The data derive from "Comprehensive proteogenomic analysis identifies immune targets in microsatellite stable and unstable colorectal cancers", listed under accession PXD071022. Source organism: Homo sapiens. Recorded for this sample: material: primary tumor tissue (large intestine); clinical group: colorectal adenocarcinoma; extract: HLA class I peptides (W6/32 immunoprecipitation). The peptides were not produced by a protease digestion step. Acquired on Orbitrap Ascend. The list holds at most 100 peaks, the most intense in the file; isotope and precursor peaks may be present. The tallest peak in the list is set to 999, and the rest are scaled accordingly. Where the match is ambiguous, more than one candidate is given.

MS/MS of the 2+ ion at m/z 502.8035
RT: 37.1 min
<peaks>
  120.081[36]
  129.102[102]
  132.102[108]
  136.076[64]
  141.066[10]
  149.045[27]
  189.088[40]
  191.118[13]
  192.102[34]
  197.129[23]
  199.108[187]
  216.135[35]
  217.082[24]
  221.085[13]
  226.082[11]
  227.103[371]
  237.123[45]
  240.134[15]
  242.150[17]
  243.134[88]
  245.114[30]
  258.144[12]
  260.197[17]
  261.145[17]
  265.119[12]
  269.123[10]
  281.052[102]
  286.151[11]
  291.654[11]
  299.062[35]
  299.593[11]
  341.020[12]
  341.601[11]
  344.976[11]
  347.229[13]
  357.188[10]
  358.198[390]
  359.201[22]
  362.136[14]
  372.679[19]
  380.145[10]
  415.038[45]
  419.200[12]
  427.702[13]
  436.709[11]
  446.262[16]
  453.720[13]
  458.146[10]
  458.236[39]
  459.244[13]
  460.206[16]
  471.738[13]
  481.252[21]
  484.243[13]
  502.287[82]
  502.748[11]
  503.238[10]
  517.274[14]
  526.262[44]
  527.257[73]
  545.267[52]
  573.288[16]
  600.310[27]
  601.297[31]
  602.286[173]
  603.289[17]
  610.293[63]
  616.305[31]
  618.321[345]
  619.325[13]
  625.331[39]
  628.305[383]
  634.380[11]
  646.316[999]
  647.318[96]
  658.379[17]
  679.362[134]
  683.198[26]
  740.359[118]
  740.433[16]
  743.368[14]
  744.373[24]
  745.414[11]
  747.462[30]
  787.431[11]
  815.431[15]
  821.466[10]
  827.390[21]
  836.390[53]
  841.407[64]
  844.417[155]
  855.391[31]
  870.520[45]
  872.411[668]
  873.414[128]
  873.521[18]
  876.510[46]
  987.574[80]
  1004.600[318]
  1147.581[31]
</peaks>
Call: KELSTVSKL (0.90)
Chemical formula: C44H81N11O15; Theoretical neutral mass: 1003.5914 Da; Precursor error: +1.1 ppm; Share of listed intensity explained: 9%; Bonds covered: 6 of 8; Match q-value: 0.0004; Protein's organism: Homo sapiens
Fragment assignments: 1004.60: precursor; 132.10: y1; 876.51: y8; 747.46: y7; 260.20: y2; 658.38: b6; 240.13: b2-H2O; 347.23: y3; 258.14: b2; 634.38: y6; 745.41: b7